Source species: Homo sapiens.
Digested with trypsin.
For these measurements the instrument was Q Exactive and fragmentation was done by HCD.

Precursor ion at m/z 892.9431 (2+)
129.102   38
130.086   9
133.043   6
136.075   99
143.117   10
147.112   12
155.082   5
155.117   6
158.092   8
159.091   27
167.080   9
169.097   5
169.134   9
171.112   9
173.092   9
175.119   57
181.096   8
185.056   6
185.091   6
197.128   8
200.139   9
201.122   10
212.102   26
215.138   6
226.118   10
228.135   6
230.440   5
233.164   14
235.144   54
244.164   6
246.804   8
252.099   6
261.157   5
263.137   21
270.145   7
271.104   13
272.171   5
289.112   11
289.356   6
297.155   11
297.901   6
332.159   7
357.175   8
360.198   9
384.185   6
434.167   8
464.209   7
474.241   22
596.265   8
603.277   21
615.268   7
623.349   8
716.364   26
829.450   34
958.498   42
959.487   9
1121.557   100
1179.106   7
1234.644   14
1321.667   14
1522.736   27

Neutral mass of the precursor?
The value is 1783.872 Da, the product of (m/z − 1.00728) and 2.

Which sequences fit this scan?
VYSNSIYELLENGQR (confidence 0.99)

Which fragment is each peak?
y1 (175.119); y3 (360.198); y4 (474.241); y5 (603.277); y6 (716.364); y7 (829.450); y8 (958.498); y9 (1121.557); y10 (1234.644); y11 (1321.667); y13 (1522.736); b2 (263.137); b4 (464.209); y1-NH3 (158.092); b3-H2O (332.159); a2 (235.144); internal-SI (201.122); internal-SNS-H2O (271.104); internal-SNS (289.112); internal-LEN (357.175); imm. Y (136.075)

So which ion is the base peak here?
m/z 1121.557 = y9; the last 9 residues (YELLENGQR), charge 1+.

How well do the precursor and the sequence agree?
Calc. m/z 892.9443, error -1.4 ppm.

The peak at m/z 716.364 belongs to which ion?
The ion at m/z 716.364 is y6, corresponding to the last 6 residues (LENGQR), charge 1+.